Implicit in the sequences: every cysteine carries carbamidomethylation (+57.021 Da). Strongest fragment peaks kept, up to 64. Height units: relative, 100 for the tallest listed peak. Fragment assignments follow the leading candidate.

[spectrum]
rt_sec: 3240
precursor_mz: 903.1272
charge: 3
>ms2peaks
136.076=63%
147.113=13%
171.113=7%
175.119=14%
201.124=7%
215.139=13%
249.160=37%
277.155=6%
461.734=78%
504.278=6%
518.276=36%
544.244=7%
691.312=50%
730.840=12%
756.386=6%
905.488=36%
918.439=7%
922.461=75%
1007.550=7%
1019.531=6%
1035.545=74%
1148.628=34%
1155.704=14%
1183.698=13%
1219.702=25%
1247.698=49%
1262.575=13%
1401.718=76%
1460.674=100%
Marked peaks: 147.113: y1 | 461.734: b7^2 | 518.276: b8^2 | 544.244: y4 | 691.312: y5 | 730.840: y12^2 | 918.439: y7 | 922.461: b7 | 1007.550: a8 | 1035.545: b8 | 1148.628: b9 | 1183.698: b10-CH4SO | 1219.702: a10 | 1247.698: b10 | 1262.575: y10 | 1460.674: y12
Possible identities:
#1 FNRPFLM[Oxidation]IIVPTDTQNIFFM[Dioxidation]SK | less likely, 30%
#2 FNRP[Oxidation]FLMIIVPTDTQNIFFM[Dioxidation]SK | less likely, 5%
Measured neutral mass: 2706.360 Da

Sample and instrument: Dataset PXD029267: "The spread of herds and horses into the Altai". Derived from Homo sapiens. Ancient human dental calculus from Bronze and Iron Age burials was analysed by shotgun proteomics to detect dietary (dairy) proteins and their animal sources over time. Samples span the Early Bronze Age to the Late Iron Age, and some individuals were extracted twice with different protocols. The sample: material: dental calculus (ancient). The digesting enzyme was trypsin. Mass spectrometer used: Q Exactive HF.